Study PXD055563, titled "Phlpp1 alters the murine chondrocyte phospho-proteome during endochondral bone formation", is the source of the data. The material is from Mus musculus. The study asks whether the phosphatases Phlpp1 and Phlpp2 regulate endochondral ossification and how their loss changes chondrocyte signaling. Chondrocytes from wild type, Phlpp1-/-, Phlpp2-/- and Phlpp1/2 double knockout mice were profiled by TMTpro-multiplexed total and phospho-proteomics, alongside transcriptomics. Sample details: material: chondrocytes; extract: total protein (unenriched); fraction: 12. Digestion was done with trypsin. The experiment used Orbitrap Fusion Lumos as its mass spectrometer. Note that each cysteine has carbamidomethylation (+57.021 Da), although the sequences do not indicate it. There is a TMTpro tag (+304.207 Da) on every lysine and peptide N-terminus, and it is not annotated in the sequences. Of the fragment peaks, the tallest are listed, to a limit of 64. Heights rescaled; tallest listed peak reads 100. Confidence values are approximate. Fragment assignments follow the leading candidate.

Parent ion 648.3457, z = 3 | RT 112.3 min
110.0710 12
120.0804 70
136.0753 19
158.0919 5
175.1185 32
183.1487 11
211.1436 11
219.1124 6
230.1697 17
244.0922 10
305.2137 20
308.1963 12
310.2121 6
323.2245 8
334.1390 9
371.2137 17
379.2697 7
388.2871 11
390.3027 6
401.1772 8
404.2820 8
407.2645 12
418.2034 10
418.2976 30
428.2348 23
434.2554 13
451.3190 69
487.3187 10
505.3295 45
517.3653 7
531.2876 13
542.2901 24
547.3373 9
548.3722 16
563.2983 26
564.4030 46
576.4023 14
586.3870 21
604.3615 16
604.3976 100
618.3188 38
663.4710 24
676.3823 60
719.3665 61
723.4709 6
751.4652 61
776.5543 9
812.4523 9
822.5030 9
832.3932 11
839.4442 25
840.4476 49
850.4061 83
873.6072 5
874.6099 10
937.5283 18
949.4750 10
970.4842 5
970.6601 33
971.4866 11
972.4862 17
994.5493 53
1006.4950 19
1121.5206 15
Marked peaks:
175.1185 → y(1) +R
418.2034 → y(3) +QD
531.2876 → y(4) +I
618.3188 → y(5) +S
719.3665 → y(6) +T
850.4061 → y(7) +M
949.4750 → y(8) +V
1006.4950 → y(9) +G
1121.5206 → y(10) +N[Deamidated]
418.2976 → b(1) +L
505.3295 → b(2) +S
604.3976 → b(3) +V
751.4652 → b(4) +F
822.5030 → b(5) +A
937.5283 → b(6) +N[Deamidated]
994.5493 → b(7) +G
158.0919 → y(1)-17
401.1772 → y(3)-17
832.3932 → y(7)-18
487.3187 → b(2)-18
586.3870 → b(3)-18
390.3027 → a(1)
576.4023 → a(3)
723.4709 → a(4)
219.1124 → internal FA
244.0922 → internal QD
334.1390 → internal FAN[Deamidated]
120.0804 → Imm-F
305.2137 → whole tag
Putative peptide: LSVFAN[Deamidated]GVMTSIQDR (prob. 0.99)
PTMs: deamidation on N6
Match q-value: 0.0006
Neutral mass: 1942.015 Da